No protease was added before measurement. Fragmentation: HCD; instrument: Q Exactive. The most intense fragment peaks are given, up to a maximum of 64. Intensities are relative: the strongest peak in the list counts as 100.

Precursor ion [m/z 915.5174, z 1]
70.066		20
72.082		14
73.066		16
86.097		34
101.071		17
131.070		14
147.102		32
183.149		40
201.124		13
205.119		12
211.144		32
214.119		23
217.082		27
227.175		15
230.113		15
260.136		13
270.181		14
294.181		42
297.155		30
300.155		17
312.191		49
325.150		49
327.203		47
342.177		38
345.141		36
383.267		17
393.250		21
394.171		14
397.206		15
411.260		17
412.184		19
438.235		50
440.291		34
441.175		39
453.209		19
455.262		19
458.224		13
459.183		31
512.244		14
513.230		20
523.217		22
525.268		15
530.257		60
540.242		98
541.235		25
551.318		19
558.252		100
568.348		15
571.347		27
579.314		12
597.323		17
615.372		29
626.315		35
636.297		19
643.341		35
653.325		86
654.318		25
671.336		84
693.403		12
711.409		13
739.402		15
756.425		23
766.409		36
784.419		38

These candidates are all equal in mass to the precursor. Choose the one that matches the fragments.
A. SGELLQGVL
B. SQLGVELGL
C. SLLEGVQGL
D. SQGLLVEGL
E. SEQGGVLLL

SEQGGVLLL, choice E. A count of matched b and y ions gives 1 for A, 1 for B, 2 for C, 1 for D and 6 for E.

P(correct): 99%
Peak assignments:
b2 +SE: 217.082
b3 +Q: 345.141
b5 +GG: 459.183
b6 +V: 558.252
b7 +L: 671.336
b8 +L: 784.419
y2-H2O: 227.175
b5-H2O: 441.175
b6-H2O: 540.242
b7-H2O: 653.325
b8-H2O: 766.409
a6: 530.257
a7: 643.341
a8: 756.425
GGV internal: 214.119
GVL internal: 270.181
GGVL internal: 327.203
QGGV internal: 342.177
GVLL internal: 383.267
imm V: 72.082
imm L/I: 86.097
imm Q: 101.071